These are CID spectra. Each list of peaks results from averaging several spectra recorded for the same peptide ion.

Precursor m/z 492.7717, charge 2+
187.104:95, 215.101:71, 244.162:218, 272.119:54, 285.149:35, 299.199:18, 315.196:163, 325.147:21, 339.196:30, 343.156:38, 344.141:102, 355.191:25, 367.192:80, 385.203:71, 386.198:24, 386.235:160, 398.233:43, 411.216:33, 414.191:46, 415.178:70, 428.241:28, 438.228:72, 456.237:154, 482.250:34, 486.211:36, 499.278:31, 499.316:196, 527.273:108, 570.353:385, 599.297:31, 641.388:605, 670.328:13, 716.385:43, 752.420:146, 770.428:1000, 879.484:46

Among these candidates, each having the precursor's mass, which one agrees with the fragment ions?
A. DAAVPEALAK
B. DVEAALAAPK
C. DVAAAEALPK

Candidate B: DVEAALAAPK. Count of matched b and y ions: 0 for A, 13 for B and 3 for C.

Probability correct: 99%
Ion assignments:
ion	m/z
y2	244.162
y3	315.196
y4	386.235
y5	499.316
y6	570.353
y7	641.388
y8	770.428
b2	215.101
b3	344.141
b4	415.178
b5	486.211
b6	599.297
b7	670.328
y8-18	752.420
a2	187.104
internal EAA	272.119
internal EAAL	385.203